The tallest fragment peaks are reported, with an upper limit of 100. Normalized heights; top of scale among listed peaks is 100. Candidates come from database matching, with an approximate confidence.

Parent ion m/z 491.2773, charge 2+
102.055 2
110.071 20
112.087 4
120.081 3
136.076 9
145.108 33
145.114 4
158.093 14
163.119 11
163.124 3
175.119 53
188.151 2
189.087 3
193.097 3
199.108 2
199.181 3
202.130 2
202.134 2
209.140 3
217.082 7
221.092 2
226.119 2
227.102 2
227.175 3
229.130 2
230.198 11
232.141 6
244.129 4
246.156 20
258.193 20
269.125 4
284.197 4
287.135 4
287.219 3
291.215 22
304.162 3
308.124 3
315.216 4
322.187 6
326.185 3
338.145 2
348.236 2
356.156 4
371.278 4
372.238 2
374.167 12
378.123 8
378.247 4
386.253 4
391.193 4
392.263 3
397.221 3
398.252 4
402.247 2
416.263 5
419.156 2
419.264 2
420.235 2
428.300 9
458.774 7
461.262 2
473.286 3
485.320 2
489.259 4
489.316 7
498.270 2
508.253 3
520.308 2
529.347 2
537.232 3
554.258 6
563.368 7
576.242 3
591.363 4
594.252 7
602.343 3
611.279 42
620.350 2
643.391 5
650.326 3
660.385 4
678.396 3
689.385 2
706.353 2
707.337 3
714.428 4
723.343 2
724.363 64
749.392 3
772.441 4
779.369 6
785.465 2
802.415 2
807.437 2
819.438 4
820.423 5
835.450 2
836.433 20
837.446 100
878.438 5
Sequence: (itraq4)-LIGYSER (confidence 99%)
Mods: an iTRAQ 4-plex tag on the N-terminus
Formula: C41[13C]3H72N11[15N]O13
Cleavages seen: 6 of 6
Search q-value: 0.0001
Observed mass: 980.540 Da
Order not shown by the fragments: none
Labelled peaks:
m/z 102.055: E immonium
m/z 112.087: R-NH3 immonium
m/z 136.076: Y immonium
m/z 145.108: cleaved tag
m/z 158.093: y1-NH3+
m/z 175.119: y1+
m/z 230.198: a1+
m/z 258.193: b1+
m/z 287.135: y2-NH3+
m/z 304.162: y2+
m/z 308.124: int(GYS)
m/z 371.278: b2+
m/z 374.167: y3-NH3+
m/z 391.193: y3+
m/z 428.300: b3+
m/z 537.232: y4-NH3+
m/z 554.258: y4+
m/z 563.368: a4+
m/z 591.363: b4+
m/z 594.252: y5-NH3+
m/z 611.279: y5+
m/z 660.385: b5-H2O+
m/z 678.396: b5+
m/z 706.353: y6-H2O+
m/z 707.337: y6-NH3+
m/z 724.363: y6+
m/z 807.437: b6+

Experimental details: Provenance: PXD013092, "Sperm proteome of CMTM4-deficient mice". The sample derives from Mus musculus. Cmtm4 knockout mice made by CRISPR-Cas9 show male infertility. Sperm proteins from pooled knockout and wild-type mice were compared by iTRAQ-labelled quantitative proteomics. Proteins were digested with trypsin. Acquisition instrument: Q Exactive.